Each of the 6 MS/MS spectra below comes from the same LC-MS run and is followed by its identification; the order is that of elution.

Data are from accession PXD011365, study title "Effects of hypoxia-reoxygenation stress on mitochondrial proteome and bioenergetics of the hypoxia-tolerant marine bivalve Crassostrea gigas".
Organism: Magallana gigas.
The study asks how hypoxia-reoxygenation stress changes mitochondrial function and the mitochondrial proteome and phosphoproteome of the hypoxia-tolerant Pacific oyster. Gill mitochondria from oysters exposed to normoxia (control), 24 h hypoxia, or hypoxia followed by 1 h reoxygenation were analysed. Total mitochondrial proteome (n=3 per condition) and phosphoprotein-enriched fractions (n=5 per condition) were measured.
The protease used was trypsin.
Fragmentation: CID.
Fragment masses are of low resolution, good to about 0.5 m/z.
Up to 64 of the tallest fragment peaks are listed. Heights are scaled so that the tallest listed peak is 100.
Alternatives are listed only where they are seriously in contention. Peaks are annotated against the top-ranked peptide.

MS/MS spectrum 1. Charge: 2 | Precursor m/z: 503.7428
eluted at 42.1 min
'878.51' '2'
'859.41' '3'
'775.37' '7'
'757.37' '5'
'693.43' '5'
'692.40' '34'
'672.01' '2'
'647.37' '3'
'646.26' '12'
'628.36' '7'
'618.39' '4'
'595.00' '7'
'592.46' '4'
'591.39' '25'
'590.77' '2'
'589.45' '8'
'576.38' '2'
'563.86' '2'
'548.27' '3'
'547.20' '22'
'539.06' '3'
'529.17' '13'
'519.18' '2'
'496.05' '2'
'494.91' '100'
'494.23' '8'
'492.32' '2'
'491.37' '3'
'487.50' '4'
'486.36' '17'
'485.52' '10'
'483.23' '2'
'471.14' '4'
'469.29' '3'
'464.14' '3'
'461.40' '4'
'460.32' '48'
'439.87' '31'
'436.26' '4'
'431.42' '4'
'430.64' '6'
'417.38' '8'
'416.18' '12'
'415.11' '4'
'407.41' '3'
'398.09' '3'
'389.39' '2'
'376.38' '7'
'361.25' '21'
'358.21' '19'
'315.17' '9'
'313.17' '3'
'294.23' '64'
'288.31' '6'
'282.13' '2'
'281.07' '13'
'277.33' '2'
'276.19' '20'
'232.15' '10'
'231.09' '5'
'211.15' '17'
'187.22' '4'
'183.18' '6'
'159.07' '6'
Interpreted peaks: y2 at 232.15, y3 at 361.25, y4 at 460.32, y5 at 591.39, y6 at 692.40, y7 at 878.51, y7 2+ at 439.87, b3 at 315.17, b4 at 416.18, b5 at 547.20, b6 at 646.26, b7 at 775.37, b5-H2O at 529.17, b6-H2O at 628.36, b7-H2O at 757.37, precursor-H2O 2+ at 494.91, Imm-W at 159.07, y4 iso1 at 461.40, b5 iso1 at 548.27, y5 iso1 at 592.46, b6 iso1 at 647.37, y6 iso1 at 693.43
Rank 1: AGWTMVEGR (0.99)
Precursor mass error: +0.8 ppm; Share of listed intensity explained: 56%

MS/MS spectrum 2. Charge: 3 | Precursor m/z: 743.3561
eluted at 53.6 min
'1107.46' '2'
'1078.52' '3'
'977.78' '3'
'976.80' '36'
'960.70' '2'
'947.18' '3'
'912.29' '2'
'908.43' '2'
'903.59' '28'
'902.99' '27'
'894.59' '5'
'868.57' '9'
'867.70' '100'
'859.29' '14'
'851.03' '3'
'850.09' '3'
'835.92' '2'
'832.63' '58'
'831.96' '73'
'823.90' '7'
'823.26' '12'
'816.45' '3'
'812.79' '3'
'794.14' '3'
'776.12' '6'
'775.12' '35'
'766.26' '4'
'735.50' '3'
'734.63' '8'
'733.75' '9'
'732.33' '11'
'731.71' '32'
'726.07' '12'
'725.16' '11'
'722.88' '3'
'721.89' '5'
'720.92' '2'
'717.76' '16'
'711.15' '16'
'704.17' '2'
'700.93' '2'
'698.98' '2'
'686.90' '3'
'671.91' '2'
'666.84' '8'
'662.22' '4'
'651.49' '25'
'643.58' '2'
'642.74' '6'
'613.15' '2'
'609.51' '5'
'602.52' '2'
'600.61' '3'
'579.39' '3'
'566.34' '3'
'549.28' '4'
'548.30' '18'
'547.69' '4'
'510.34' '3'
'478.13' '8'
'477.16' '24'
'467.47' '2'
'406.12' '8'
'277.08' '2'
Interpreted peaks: y6 at 731.71, y7 at 832.63, y12 2+ at 609.51, y14 2+ at 717.76, y15 2+ at 775.12, y16 2+ at 831.96, y17 2+ at 867.70, y18 2+ at 902.99, y19 2+ at 976.80, y19 3+ at 651.49, b5 at 566.34, b14 2+ at 698.98, y16-H2O 2+ at 823.26, b5-H2O at 548.30, b5-H2O iso1 at 549.28
Rank 1: EFFAANDTDGSGALTADEIRK (0.99)
Precursor mass error: +3.2 ppm; Share of listed intensity explained: 62%

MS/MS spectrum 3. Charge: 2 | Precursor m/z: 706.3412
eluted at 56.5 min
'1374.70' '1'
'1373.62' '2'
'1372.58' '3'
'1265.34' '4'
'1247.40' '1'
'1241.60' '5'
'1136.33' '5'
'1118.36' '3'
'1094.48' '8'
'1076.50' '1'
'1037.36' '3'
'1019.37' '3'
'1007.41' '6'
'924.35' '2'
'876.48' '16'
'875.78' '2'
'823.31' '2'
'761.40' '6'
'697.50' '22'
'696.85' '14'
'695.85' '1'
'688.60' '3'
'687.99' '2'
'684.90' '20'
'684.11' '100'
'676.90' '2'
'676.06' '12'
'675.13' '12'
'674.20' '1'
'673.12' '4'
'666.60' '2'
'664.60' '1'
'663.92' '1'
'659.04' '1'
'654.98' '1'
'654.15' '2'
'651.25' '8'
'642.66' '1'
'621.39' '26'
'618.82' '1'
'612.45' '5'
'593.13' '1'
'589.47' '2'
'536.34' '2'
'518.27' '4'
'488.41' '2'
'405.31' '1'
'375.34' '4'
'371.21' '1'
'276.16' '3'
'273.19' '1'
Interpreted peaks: y2 at 276.16, y3 at 375.34, y5 at 589.47, y7 at 761.40, y8 at 876.48, y9 at 1007.41, y10 at 1094.48, y11 at 1241.60, y11 2+ at 621.39, b5 at 536.34, b6 at 651.25, b8 at 823.31, b9 at 924.35, b10 at 1037.36, y10-H2O at 1076.50, y11-H2O 2+ at 612.45, b5-H2O at 518.27, b10-H2O at 1019.37, b11-H2O at 1118.36, precursor-H2O 2+ at 697.50
Rank 1: AVFSMDGDTLVEK (0.99)
Precursor mass error: -1.6 ppm; Share of listed intensity explained: 39%

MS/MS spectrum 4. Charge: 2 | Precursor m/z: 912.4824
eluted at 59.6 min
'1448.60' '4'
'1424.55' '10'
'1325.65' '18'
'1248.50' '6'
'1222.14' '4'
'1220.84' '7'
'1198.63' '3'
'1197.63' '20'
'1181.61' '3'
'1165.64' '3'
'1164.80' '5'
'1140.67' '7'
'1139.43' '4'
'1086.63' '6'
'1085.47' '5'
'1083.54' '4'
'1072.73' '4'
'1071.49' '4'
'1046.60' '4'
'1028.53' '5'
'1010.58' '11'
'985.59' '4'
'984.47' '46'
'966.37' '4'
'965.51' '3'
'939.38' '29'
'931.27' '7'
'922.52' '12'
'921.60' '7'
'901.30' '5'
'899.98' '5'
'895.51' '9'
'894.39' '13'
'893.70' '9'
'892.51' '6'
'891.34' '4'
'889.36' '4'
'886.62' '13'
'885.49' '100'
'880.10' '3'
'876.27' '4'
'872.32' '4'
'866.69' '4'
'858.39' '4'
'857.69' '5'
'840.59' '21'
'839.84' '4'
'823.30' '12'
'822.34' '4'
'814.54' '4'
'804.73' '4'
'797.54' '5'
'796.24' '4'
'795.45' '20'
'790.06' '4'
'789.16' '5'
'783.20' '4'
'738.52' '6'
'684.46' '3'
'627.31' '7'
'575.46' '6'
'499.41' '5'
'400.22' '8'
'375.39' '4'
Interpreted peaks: y8 at 885.49, y9 at 984.47, y10 at 1083.54, y11 at 1140.67, y12 at 1197.63, y13 at 1325.65, y14 at 1424.55, b4 at 400.22, b5 at 499.41, b6 at 627.31, b7 at 684.46, b9 at 840.59, b10 at 939.38, b9-H2O at 822.34, b9-NH3 at 823.30, b10-H2O at 921.60, b10-NH3 at 922.52, y8 iso1 at 886.62, y9 iso1 at 985.59, y12 iso1 at 1198.63
Rank 1: DGNIVQGGVVPEAEQALK (0.90)
Precursor mass error: +4.2 ppm; Share of listed intensity explained: 59%; Taxon: Magallana gigas

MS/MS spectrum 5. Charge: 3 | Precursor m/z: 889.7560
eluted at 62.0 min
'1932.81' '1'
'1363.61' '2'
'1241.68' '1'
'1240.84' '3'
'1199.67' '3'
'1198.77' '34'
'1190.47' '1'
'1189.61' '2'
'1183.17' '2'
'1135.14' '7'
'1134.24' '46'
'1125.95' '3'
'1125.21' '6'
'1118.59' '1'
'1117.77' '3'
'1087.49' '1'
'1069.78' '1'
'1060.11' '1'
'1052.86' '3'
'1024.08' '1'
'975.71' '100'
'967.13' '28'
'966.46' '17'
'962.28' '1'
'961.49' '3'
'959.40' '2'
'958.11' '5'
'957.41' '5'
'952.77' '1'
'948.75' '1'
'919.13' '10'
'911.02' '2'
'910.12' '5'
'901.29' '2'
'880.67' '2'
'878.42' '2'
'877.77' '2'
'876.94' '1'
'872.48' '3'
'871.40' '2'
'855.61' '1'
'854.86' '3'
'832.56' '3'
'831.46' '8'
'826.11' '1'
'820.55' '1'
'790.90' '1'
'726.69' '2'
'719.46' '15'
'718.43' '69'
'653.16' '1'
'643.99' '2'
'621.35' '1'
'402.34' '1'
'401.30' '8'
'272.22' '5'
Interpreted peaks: y2 at 272.22, y3 at 401.30, y6 at 718.43, y7 at 831.46, y8 at 959.40, b14 2+ at 854.86, b15 2+ at 919.13, b16 2+ at 975.71, b18 2+ at 1052.86, b19 2+ at 1134.24, b20 2+ at 1198.77, b11-H2O 2+ at 643.99, b15-H2O 2+ at 910.12, b16-H2O 2+ at 966.46, b19-H2O 2+ at 1125.21, b20-H2O 2+ at 1189.61, y3 iso1 at 402.34, y6 iso1 at 719.46, y7 iso1 at 832.56
Rank 1: QHYPEQFSSTVFEQQIPGYEPR (0.99)
Precursor mass error: +2.3 ppm; Share of listed intensity explained: 77%

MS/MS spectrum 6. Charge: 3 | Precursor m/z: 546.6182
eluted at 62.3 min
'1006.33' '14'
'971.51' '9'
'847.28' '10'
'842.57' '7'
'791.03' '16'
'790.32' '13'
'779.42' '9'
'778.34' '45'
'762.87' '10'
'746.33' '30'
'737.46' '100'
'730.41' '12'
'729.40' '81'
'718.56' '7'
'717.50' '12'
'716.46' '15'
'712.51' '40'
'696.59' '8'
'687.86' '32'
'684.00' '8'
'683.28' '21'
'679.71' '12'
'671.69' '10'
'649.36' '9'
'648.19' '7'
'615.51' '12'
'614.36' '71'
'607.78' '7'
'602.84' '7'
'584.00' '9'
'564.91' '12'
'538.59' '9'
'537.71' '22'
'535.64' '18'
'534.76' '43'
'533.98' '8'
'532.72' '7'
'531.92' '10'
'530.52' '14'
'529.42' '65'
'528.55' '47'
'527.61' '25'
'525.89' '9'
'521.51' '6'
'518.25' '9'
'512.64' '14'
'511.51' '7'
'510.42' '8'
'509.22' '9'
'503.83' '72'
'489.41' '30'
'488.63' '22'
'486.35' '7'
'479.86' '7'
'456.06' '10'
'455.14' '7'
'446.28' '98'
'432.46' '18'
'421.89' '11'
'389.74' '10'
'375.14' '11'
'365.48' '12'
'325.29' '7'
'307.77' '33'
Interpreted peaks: y6 at 614.36, y6 2+ at 307.77, y7 at 729.40, y7 2+ at 365.48, y8 at 842.57, y8 2+ at 421.89, y9 at 971.51, y9 2+ at 486.35, y13 2+ at 712.51, y14 2+ at 762.87, b8 2+ at 455.14, b9 2+ at 512.64, b14 2+ at 746.33, b6-H2O at 649.36, b7-H2O 2+ at 389.74, b8-H2O 2+ at 446.28, b9-H2O 2+ at 503.83, b13-H2O 2+ at 687.86, b14-H2O 2+ at 737.46, y6 iso1 at 615.51, y7 iso1 at 730.41
Rank 1: [+42.0106]-ATPNLQEIDPEAAVK (0.90)
Precursor mass error: +1.2 ppm; Share of listed intensity explained: 50%; Taxon: Magallana gigas